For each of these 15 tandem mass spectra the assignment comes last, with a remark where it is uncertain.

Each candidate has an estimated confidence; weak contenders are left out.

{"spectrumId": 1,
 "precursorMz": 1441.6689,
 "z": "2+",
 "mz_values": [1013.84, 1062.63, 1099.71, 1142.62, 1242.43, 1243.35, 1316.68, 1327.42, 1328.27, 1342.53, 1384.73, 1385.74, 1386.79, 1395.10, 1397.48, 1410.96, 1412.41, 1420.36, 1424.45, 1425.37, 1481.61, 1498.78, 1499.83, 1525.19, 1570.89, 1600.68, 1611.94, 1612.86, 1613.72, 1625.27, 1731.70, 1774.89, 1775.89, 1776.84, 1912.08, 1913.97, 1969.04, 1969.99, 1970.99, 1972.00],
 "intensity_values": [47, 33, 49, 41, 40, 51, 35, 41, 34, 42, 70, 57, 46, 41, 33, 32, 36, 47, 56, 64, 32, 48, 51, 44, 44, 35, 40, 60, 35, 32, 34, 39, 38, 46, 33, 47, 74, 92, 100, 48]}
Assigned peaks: [(1498.78, "y13"), (1611.94, "y14"), (1774.89, "y15"), (1912.08, "y16"), (1969.04, "y17"), (1242.43, "y22 2+"), (1342.53, "y24 2+"), (1384.73, "y12 or b13"), (1499.83, "y13 isotope"), (1775.89, "y15 isotope"), (1969.99, "y17 isotope")]
ID: AQAETGEVKGHYLNATAGTC[Carbamidomethyl]EEMMKR, probability 90%
Molecular formula: C118H192N36O42S3
Monoisotopic mass: 2881.3157 Da
Protein's organism: Chlamydomonas reinhardtii
Order not shown by the fragments: A1-Q2, A3-E4, T5-K9, N14-R26

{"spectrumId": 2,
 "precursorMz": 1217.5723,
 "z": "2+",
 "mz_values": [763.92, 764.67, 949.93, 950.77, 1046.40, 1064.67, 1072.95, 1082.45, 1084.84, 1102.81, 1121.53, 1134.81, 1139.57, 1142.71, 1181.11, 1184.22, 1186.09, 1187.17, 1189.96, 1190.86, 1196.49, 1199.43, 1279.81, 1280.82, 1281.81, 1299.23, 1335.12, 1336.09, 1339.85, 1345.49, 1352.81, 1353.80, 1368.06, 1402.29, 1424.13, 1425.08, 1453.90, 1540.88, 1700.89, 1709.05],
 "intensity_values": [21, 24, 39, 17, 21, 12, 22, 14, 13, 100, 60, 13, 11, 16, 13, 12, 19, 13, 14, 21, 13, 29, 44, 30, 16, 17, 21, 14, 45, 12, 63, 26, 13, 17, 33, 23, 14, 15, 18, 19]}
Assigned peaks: [(1142.71, "y10"), (1352.81, "y12"), (1453.90, "y13"), (1540.88, "y14"), (1700.89, "y15"), (1102.81, "y20 2+"), (1082.45, "b10"), (1064.67, "b10-H2O"), (1353.80, "y12 isotope")]
ID: VMPFSTAC[Carbamidomethyl]STPLSNFEAGLNYK, probability 90%
Molecular formula: C108H164N26O34S2
Monoisotopic mass: 2433.1345 Da
Protein's organism: Chlamydomonas reinhardtii
Order not shown by the fragments: V1-M2, P3-A7, P11-L12, S13-K22

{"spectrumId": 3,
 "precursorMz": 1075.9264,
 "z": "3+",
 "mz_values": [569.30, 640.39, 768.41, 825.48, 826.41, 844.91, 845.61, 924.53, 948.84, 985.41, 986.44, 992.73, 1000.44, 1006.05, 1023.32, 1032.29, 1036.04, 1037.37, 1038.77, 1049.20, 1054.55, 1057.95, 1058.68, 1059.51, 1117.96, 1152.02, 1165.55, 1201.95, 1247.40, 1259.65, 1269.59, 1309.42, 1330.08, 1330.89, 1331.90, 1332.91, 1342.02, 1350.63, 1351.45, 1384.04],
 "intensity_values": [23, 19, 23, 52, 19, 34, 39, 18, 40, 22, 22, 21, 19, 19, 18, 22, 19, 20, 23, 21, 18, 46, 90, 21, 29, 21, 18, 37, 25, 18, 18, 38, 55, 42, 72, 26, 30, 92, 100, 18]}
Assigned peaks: [(569.30, "y5"), (640.39, "y6"), (768.41, "y7"), (825.48, "y8"), (924.53, "y9"), (1037.37, "y10"), (948.84, "y18 2+"), (1117.96, "y22 2+"), (1350.63, "y27 2+"), (992.73, "b11"), (1259.65, "b14"), (1152.02, "b24 2+"), (826.41, "y8 isotope")]
ID: VATIAAPPASLPGLAPAGPYLLFLVGQAGSYSR, probability 90%
Molecular formula: C151H237N37O41
Monoisotopic mass: 3224.7598 Da
Protein's organism: Chlamydomonas reinhardtii
Order not shown by the fragments: V1-A6, P7-L11, P12-L14, P16-F23, G29-R33

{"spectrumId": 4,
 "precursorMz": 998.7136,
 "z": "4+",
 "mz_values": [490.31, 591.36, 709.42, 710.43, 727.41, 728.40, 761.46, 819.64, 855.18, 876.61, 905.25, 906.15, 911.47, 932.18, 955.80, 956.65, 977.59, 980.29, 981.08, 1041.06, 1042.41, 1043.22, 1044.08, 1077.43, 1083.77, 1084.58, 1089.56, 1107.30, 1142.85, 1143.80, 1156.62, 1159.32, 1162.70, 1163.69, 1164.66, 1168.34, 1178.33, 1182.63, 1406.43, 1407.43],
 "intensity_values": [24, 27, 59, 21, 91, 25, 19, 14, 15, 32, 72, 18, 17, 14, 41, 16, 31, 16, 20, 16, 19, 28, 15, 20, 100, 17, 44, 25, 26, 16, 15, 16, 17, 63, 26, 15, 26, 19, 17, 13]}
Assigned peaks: [(490.31, "y4"), (591.36, "y5"), (761.46, "y7"), (977.59, "y9"), (1163.69, "y10"), (905.25, "y16 2+"), (955.80, "y17 2+"), (1107.30, "y20 2+"), (1142.85, "y21 2+"), (1178.33, "y22 2+"), (727.41, "b7"), (819.64, "b16 2+"), (855.18, "b17 2+"), (709.42, "b7-H2O"), (1083.77, "b22-H2O 2+"), (1406.43, "b28-H2O 2+"), (876.61, "y8 or y15 2+"), (1042.41, "b21 2+ or y19 2+"), (728.40, "b7 isotope"), (1164.66, "y10 isotope")]
ID: M[Oxidation]TPQPGVPPEEC[Carbamidomethyl]GAAVAAESSTGTWTTVWTDGLTSLDR, probability 90%
Molecular formula: C170H263N45O62S2
Monoisotopic mass: 3990.8252 Da
Protein's organism: Chlamydomonas reinhardtii
Order not shown by the fragments: M1-V7, P8-V16, E19-S21, G23-V28, T30-D31, G32-L33, S35-R38

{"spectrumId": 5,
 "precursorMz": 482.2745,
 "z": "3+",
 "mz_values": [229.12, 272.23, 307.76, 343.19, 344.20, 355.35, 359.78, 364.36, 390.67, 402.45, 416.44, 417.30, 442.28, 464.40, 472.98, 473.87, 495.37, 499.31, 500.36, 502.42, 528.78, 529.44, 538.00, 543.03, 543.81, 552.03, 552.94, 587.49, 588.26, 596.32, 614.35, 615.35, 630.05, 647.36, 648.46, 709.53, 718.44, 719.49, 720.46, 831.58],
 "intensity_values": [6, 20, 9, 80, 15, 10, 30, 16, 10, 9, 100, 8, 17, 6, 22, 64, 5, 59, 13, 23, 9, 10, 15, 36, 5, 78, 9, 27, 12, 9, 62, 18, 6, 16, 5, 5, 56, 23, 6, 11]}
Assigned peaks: [(272.23, "y2"), (343.19, "y3"), (442.28, "y4"), (499.31, "y5"), (614.35, "y6"), (307.76, "y6 2+"), (364.36, "y7 2+"), (647.36, "b5"), (718.44, "b6"), (359.78, "b6 2+"), (831.58, "b7"), (416.44, "b7 2+"), (473.87, "b8 2+"), (502.42, "b9 2+"), (552.03, "b10 2+"), (587.49, "b11 2+"), (596.32, "y6-H2O"), (355.35, "y7-H2O 2+"), (543.03, "b10-H2O 2+"), (500.36, "y5 isotope"), (615.35, "y6 isotope"), (648.46, "b5 isotope"), (719.49, "b6 isotope")]
ID: RVLFMAIDGVAPR, probability 99%
Molecular formula: C65H109N19O16S
Monoisotopic mass: 1443.8020 Da
Protein's organism: Chlamydomonas reinhardtii
Order not shown by the fragments: R1-M5, P12-R13

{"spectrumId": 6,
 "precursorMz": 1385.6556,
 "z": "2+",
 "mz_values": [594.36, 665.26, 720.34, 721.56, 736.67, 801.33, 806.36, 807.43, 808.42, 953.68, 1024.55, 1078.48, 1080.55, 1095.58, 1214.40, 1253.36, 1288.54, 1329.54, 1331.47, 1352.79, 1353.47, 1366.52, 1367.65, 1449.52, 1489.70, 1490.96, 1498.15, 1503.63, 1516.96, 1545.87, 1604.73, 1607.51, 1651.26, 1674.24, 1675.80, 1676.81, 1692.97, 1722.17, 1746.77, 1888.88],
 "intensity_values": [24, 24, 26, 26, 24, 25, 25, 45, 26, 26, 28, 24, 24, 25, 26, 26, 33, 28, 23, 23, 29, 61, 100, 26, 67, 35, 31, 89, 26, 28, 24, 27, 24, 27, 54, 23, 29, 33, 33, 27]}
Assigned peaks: [(1288.54, "y16"), (1489.70, "y19"), (1604.73, "y20"), (1675.80, "y21"), (1746.77, "y22"), (1888.88, "y24"), (1080.55, "y27 2+"), (953.68, "b11"), (1024.55, "b12"), (1095.58, "b13"), (801.33, "y8-NH3"), (594.36, "b7-NH3"), (665.26, "b8-NH3"), (1078.48, "b13-NH3"), (1692.97, "b22-H2O"), (1676.81, "y21 isotope")]
ID: QLVGAAAAAEAAAADGSGGGGGGGGAGETQGQAK, probability 60%; none of these, probability 40%

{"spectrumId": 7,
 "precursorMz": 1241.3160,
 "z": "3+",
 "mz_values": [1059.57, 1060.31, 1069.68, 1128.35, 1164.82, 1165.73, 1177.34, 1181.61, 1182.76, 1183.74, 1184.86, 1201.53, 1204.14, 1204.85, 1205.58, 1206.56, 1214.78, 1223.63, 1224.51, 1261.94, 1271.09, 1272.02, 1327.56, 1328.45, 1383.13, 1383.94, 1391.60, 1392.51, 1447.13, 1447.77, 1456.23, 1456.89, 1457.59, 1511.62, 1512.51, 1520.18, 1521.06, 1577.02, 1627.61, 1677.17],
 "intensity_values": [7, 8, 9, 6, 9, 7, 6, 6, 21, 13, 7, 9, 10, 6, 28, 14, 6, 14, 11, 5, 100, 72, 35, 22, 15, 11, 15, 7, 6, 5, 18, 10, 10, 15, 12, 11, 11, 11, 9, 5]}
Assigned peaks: [(1271.09, "y22 2+"), (1327.56, "y23 2+"), (1520.18, "y26 2+"), (1069.68, "b9"), (1182.76, "b10"), (1181.61, "b20 2+"), (1456.23, "b25 2+ or y25 2+"), (1183.74, "b10 isotope")]
ID: VIEQTLQEQLPDDFQTAEYLLEHGLLDLVVPR, probability 60%; none of these, probability 40%

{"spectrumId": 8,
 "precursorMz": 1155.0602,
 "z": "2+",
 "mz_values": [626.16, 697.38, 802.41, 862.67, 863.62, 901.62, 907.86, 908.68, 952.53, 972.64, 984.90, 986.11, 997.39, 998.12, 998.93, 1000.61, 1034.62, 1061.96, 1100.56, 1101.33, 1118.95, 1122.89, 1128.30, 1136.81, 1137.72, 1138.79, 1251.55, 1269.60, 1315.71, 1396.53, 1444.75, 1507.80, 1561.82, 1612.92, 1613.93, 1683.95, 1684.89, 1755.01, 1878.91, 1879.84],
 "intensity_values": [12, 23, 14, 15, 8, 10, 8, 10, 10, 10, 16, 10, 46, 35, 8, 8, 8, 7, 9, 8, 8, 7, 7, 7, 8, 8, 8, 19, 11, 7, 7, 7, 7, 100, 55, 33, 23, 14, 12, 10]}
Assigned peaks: [(802.41, "y7"), (901.62, "y8"), (1000.61, "y9"), (1315.71, "y12"), (1444.75, "y13"), (1612.92, "y15"), (1683.95, "y16"), (1755.01, "y17"), (997.39, "y20 2+"), (1061.96, "y21 2+"), (626.16, "b7"), (697.38, "b8"), (1507.80, "b16"), (1878.91, "y19-H2O"), (1613.93, "y15 isotope"), (1684.89, "y16 isotope")]
ID: GEEPAAAAPAESEVVVEENPVSK, probability 99%
Molecular formula: C98H157N25O39
Monoisotopic mass: 2308.1071 Da
Protein's organism: Chlamydomonas reinhardtii
Order not shown by the fragments: G1-E2, P4-A6, P9-A10, S12-V14, E17-K23

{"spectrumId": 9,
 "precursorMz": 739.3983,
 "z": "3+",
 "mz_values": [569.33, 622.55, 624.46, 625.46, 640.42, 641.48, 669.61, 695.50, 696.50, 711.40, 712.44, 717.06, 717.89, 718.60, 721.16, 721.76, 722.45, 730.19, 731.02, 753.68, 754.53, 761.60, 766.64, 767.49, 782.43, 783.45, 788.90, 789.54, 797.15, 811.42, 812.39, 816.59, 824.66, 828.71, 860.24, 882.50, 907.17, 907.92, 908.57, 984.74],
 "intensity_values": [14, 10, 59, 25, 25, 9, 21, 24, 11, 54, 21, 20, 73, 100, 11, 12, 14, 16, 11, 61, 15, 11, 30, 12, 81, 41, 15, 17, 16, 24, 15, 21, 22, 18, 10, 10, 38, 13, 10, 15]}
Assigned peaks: [(624.46, "y6"), (695.50, "y7"), (766.64, "y8"), (669.61, "y15 2+"), (717.89, "y16 2+"), (753.68, "y17 2+"), (788.90, "y18 2+"), (824.66, "y19 2+"), (860.24, "y20 2+"), (569.33, "b8"), (640.42, "b9"), (711.40, "b10"), (782.43, "b11"), (761.60, "b20 2+"), (797.15, "b21 2+"), (625.46, "y6 isotope"), (641.48, "b9 isotope"), (696.50, "y7 isotope"), (712.44, "b10 isotope"), (767.49, "y8 isotope"), (783.45, "b11 isotope")]
ID: AAAAAAAAAAAPGPSTASAAAPIAAPR, probability 90%
Molecular formula: C95H158N30O31
Monoisotopic mass: 2215.1709 Da
Protein's organism: Chlamydomonas reinhardtii
Order not shown by the fragments: G13-A19, P22-R27

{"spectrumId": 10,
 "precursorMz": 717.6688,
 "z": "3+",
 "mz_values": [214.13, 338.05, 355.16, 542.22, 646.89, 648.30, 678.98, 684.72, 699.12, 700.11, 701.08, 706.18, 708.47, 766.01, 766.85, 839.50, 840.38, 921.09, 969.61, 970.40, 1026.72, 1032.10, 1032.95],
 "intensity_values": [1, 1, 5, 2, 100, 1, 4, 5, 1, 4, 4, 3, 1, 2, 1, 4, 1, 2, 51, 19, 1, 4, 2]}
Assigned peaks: [(766.01, "y13 2+"), (839.50, "y14 2+"), (921.09, "y15 2+"), (969.61, "y16 2+"), (646.89, "y16 3+"), (684.72, "y17 3+"), (214.13, "b2")]
ID: VNPYM[Oxidation]SSPC[Carbamidomethyl]HIELMISEK, probability 85%; none of these, probability 15%
Molecular formula: C92H147N23O30S3
Monoisotopic mass: 2149.9846 Da
Protein's organism: Chlamydomonas reinhardtii
Order not shown by the fragments: S6-K18

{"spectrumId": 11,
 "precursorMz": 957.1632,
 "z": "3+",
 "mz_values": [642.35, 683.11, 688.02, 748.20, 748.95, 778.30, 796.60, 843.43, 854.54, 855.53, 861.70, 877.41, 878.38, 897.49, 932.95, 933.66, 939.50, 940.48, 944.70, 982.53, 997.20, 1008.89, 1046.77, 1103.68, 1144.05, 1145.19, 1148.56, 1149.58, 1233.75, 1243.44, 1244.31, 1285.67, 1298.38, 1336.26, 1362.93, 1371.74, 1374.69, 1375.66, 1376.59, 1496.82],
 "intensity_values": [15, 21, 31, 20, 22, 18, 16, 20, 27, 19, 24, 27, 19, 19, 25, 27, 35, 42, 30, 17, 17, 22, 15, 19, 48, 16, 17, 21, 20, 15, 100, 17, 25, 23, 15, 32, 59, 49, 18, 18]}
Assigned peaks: [(778.30, "y6"), (877.41, "y7"), (1148.56, "y10"), (1374.69, "y12"), (688.02, "y12 2+"), (944.70, "y17 2+"), (1008.89, "y18 2+"), (1144.05, "y21 2+"), (1243.44, "y23 2+"), (854.54, "b9"), (982.53, "b10"), (683.11, "b14 2+"), (861.70, "b17 2+"), (940.48, "b19 2+"), (997.20, "b20 2+"), (1046.77, "b21 2+"), (855.53, "b9 isotope"), (878.38, "y7 isotope"), (1375.66, "y12 isotope")]
ID: KAALSIGNVKPLGDMPEGTIVC[Carbamidomethyl]NVEEK, probability 90%
Molecular formula: C123H209N33O41S2
Monoisotopic mass: 2868.4725 Da
Protein's organism: Chlamydomonas reinhardtii
Order not shown by the fragments: K1-L4, S5-I6, G7-V9, P11-D14, P16-E17, G18-T19, C22-K27

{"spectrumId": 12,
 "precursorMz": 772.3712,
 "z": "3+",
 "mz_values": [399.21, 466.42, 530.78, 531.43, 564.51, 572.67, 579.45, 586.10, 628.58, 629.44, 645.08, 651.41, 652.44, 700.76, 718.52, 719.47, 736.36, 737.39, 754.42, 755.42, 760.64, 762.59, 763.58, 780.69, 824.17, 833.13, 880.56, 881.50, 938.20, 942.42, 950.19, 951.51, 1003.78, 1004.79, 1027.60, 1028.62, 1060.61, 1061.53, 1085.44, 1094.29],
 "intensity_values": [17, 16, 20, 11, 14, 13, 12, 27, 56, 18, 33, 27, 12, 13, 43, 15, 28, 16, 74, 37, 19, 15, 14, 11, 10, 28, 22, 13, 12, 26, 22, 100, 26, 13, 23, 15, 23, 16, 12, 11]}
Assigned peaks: [(651.41, "y5"), (880.56, "y7"), (1027.60, "y8"), (628.58, "y10 2+"), (1094.29, "y18 2+"), (466.42, "b8 2+"), (1060.61, "b9"), (530.78, "b9 2+"), (579.45, "b10 2+"), (645.08, "b11 2+"), (718.52, "b12 2+"), (833.13, "b14 2+"), (938.20, "b16 2+"), (1003.78, "b17 2+"), (824.17, "b14-H2O 2+"), (652.44, "y5 isotope"), (1028.62, "y8 isotope"), (1061.53, "b9 isotope")]
ID: KHGHNEIDEPMFTQPLMYK, probability 99%
Molecular formula: C103H155N27O30S2
Monoisotopic mass: 2314.0875 Da
Protein's organism: Chlamydomonas reinhardtii
Order not shown by the fragments: H2-D8, T13-Q14, P15-L16, Y18-K19

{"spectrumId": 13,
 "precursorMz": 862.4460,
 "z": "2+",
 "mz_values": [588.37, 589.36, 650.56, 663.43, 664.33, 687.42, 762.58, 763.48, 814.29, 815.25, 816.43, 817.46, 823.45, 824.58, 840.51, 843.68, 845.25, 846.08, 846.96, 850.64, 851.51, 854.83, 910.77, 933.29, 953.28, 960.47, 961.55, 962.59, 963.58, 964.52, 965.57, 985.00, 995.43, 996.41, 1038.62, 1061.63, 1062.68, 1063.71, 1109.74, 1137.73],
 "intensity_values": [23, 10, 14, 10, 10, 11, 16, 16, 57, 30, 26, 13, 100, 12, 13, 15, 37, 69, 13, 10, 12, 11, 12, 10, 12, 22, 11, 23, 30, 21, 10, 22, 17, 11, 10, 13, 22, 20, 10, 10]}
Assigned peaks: [(588.37, "y6"), (687.42, "y7"), (962.59, "y9"), (1061.63, "y10"), (663.43, "b6"), (762.58, "b7"), (589.36, "y6 isotope")]
ID: MVDFGIVFQVGDGIAR, probability 90%
Molecular formula: C78H122N20O22S
Monoisotopic mass: 1722.8763 Da
Protein's organism: Chlamydomonas reinhardtii
Order not shown by the fragments: M1-I6, F8-Q9, G11-R16

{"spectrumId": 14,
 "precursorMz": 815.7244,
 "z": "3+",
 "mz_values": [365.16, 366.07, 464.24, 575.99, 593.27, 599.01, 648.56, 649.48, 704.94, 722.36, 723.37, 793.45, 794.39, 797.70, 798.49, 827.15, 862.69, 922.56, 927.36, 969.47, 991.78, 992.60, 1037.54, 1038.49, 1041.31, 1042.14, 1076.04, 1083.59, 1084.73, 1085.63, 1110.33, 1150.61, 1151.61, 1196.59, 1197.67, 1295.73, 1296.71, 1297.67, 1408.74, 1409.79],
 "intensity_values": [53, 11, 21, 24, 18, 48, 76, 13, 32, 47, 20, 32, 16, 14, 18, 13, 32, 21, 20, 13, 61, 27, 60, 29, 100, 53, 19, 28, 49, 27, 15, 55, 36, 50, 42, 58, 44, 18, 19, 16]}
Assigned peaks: [(365.16, "y3"), (464.24, "y4"), (593.27, "y5"), (722.36, "y6"), (793.45, "y7"), (922.56, "y8"), (1037.54, "y9"), (1150.61, "y10"), (575.99, "y10 2+"), (1110.33, "y19 2+"), (969.47, "b8"), (1083.59, "b9"), (1196.59, "b10"), (599.01, "b10 2+"), (1295.73, "b11"), (648.56, "b11 2+"), (1408.74, "b12"), (704.94, "b12 2+"), (827.15, "b14 2+"), (862.69, "b15 2+"), (927.36, "b16 2+"), (991.78, "b17 2+"), (1041.31, "b18 2+"), (1084.73, "b19 2+"), (366.07, "y3 isotope"), (723.37, "y6 isotope"), (794.39, "y7 isotope"), (1038.49, "y9 isotope"), (1151.61, "y10 isotope"), (1197.67, "b10 isotope"), (1296.71, "b11 isotope"), (1409.79, "b12 isotope")]
ID: IIGFDEYMNLVLDEAEEVSMK, probability 99%
Molecular formula: C108H169N23O37S2
Monoisotopic mass: 2444.1491 Da
Protein's organism: Chlamydomonas reinhardtii
Order not shown by the fragments: G3-M8, M20-K21

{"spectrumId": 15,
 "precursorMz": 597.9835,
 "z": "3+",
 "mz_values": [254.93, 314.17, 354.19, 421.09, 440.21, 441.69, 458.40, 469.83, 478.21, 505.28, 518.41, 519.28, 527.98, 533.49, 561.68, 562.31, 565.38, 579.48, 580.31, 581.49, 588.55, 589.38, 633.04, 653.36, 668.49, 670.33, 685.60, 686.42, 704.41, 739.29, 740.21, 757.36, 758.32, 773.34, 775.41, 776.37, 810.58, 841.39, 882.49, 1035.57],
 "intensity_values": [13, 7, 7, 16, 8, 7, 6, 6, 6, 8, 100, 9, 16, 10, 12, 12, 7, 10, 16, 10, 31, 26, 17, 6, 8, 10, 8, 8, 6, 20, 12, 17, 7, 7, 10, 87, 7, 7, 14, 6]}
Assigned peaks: [(841.39, "y10"), (421.09, "y10 2+"), (469.83, "y11 2+"), (1035.57, "y12"), (518.41, "y12 2+"), (561.68, "y13 2+"), (633.04, "y15 2+"), (668.49, "y16 2+"), (775.41, "y19 2+"), (810.58, "y20 2+"), (670.33, "b9"), (757.36, "b10"), (314.17, "y3-H2O"), (588.55, "b15 2+ or y14-H2O 2+"), (739.29, "y18 2+ or b10-H2O"), (758.32, "b10 isotope")]
ID: TAAAAAAAASPPPAGAGGVGQK, probability 90%
Molecular formula: C76H126N24O26
Monoisotopic mass: 1790.9275 Da
Protein's organism: Chlamydomonas reinhardtii
Order not shown by the fragments: T1-A2, P13-K22

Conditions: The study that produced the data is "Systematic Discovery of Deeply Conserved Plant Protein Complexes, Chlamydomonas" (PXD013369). Sample organism: Chlamydomonas reinhardtii. Digest: trypsin. Fragments were measured at unit resolution, so match them within 0.5 m/z.